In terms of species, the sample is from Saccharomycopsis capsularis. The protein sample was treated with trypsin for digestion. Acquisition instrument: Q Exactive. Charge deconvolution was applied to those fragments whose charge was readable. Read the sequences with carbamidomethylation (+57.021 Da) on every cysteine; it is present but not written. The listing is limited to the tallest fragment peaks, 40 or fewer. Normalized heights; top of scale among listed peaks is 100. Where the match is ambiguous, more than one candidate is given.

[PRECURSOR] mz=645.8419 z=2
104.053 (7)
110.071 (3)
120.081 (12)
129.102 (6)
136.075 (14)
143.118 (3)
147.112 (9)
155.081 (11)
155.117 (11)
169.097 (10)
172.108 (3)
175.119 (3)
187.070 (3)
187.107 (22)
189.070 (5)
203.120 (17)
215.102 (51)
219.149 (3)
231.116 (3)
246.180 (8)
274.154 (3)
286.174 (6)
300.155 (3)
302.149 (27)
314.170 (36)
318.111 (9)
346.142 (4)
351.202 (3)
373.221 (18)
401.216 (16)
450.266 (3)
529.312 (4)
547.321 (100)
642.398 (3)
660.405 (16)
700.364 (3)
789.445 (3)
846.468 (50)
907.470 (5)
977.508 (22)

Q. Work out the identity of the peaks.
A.
547.321 → y5
215.102 → b2
846.468 → y8
314.170 → b3
302.149 → PGF internal
977.508 → y9
187.107 → a2
203.120 → VM-CO internal
660.405 → y6
401.216 → PGFV internal
120.081 → imm(F)
155.081 → PG internal
318.111 → MGE internal
147.112 → y1
246.180 → y2
104.053 → imm(M)
129.102 → y1-H2O
286.174 → a3
189.070 → MG internal
346.142 → DVM internal
300.155 → GEI internal
231.116 → VM internal
450.266 → y4
789.445 → y7
187.070 → GE internal

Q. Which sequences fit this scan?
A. VDVMGEIPGFVK
Conf.: 0.99
Other contenders: nothing close

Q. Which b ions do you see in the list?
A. b2 and b3.

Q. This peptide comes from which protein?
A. Svf1 protein (DASC09_008670, A0AAV5QG00, Saccharomycopsis crataegensis), residues 332 to 343.